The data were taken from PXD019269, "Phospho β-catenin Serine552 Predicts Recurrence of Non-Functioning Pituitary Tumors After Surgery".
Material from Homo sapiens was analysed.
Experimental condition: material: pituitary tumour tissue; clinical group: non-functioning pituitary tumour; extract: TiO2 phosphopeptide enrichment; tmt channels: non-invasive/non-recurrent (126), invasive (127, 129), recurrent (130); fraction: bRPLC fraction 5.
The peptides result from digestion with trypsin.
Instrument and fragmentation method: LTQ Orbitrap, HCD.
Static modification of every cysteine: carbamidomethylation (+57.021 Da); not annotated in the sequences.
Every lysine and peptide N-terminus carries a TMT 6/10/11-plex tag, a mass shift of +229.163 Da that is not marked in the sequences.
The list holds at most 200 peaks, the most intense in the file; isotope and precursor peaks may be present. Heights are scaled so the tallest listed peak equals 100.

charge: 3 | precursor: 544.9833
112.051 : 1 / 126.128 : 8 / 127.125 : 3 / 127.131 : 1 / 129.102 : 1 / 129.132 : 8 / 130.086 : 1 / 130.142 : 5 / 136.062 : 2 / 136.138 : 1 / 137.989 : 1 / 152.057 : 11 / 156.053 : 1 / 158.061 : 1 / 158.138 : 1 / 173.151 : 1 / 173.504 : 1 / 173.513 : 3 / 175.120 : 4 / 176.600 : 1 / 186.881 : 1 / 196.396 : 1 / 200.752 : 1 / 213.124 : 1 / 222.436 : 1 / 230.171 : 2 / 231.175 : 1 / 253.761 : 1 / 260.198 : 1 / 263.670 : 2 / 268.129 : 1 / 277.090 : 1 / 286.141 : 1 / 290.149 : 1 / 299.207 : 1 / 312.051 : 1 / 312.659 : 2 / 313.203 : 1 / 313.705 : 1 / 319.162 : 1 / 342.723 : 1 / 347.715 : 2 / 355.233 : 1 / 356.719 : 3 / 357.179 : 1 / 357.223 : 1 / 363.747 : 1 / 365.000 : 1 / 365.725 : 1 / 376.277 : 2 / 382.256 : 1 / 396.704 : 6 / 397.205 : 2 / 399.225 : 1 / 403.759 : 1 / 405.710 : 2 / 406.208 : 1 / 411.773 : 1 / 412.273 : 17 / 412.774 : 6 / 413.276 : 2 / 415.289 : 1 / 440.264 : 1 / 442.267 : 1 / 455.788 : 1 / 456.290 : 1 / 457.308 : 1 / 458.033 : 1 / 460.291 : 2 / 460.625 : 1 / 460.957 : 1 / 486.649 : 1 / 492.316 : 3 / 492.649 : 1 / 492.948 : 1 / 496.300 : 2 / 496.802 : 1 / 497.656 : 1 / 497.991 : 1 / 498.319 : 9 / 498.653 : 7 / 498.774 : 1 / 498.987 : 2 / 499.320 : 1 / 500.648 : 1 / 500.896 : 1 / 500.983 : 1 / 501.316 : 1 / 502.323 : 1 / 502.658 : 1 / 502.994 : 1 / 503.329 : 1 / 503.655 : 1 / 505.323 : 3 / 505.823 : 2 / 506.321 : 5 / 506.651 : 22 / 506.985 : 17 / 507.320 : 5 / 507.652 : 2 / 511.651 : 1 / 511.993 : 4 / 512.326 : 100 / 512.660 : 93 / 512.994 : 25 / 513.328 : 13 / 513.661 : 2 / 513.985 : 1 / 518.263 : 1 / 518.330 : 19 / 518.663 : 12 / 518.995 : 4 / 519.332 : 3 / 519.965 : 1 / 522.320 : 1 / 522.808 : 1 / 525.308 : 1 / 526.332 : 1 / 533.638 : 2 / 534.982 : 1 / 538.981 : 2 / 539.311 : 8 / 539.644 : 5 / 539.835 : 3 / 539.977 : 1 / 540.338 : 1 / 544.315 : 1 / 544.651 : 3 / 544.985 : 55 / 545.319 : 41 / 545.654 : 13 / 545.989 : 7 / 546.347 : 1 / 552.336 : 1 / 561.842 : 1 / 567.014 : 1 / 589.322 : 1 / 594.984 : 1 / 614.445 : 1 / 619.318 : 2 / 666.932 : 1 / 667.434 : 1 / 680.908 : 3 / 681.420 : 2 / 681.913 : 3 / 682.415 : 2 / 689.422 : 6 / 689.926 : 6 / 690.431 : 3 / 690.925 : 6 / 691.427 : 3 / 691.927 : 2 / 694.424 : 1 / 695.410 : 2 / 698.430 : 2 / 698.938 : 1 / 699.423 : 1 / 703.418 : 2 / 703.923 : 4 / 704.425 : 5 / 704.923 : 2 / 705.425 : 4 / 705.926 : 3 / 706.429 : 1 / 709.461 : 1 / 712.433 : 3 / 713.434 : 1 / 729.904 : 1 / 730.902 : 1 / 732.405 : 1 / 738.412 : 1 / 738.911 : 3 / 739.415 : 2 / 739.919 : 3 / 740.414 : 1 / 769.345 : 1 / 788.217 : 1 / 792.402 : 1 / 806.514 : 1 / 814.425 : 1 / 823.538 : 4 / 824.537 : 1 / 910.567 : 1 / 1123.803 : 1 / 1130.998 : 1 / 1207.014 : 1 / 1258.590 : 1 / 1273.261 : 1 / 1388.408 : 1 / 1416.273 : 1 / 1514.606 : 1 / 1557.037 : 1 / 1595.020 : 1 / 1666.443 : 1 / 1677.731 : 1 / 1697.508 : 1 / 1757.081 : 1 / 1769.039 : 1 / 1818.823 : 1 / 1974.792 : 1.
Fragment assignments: [(175.120, "y1"), (363.747, "y4^2+"), (823.538, "y5"), (412.273, "y5^2+"), (910.567, "y6"), (455.788, "y6^2+"), (505.323, "y7^2+"), (457.308, "b2"), (312.659, "b3^2+"), (405.710, "b5^2+"), (709.461, "y4-NH3"), (355.233, "y4-NH3^2+"), (806.514, "y5-NH3"), (403.759, "y5-NH3^2+"), (539.835, "y8-H3PO4^2+"), (526.332, "b3-H3PO4"), (263.670, "b3-H3PO4^2+"), (313.203, "b4-H3PO4^2+"), (712.433, "b5-H3PO4"), (792.402, "b5-H2O"), (356.719, "b5-H3PO4^2+"), (396.704, "b5-H2O^2+"), (512.326, "prec-H3PO4^3+"), (538.981, "prec-H2O^3+"), (539.311, "prec-NH3^3+"), (544.985, "prec^3+"), (230.171, "cleaved tag"), (126.128, "tag reporter"), (127.125, "tag reporter"), (127.131, "tag reporter"), (129.132, "tag reporter"), (130.142, "tag reporter"), (231.175, "cleaved tag isotope"), (357.223, "b5-H3PO4^2+ isotope"), (397.205, "b5-H2O^2+ isotope"), (406.208, "b5^2+ isotope"), (412.774, "y5^2+ isotope"), (413.276, "y5^2+ 2nd isotope"), (456.290, "y6^2+ isotope"), (505.823, "y7^2+ isotope"), (512.660, "prec-H3PO4^3+ isotope"), (512.994, "prec-H3PO4^3+ 2nd isotope"), (513.328, "prec-H3PO4^3+ 3rd isotope"), (539.644, "prec-NH3^3+ isotope"), (539.977, "prec-NH3^3+ 2nd isotope"), (540.338, "y8-H3PO4^2+ isotope"), (545.319, "prec^3+ isotope"), (545.654, "prec^3+ 2nd isotope"), (545.989, "prec^3+ 3rd isotope"), (713.434, "b5-H3PO4 isotope"), (824.537, "y5 isotope")]
Ranking:
  ARS[+79.9663]VSPPPKR (98%)
Precursor mass error: +0.2 ppm
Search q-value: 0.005
Protein: Serine/arginine-rich splicing factor 6 (SRSF6, Q13247)
Protein's organism: Homo sapiens
Stretches of unproven order: A1-R2, P7-K9